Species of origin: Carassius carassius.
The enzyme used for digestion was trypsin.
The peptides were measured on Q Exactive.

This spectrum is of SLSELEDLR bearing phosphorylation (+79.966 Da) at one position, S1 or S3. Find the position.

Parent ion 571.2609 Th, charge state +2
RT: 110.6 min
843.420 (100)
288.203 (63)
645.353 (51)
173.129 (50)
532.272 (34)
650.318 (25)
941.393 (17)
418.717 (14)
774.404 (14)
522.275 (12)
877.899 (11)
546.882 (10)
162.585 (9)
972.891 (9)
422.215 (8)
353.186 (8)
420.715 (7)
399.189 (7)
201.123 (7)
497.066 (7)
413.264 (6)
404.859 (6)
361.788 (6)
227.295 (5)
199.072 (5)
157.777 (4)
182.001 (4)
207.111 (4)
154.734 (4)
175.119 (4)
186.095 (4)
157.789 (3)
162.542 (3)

The observation of b2 at 201.123 and y7 at 941.393 is consistent with S3 and inconsistent with S1. The modification is placed on S3, which gives SLS[+79.9663]ELEDLR.

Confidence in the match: secure
Peak annotations:
* 843.420 = y7-98
* 288.203 = y2
* 645.353 = y5
* 173.129 = a2
* 532.272 = y4
* 941.393 = y7
* 774.404 = y6
* 522.275 = precursor-98(2+)
* 422.215 = y7-98(2+)
* 399.189 = b4-98
* 201.123 = b2
* 175.119 = y1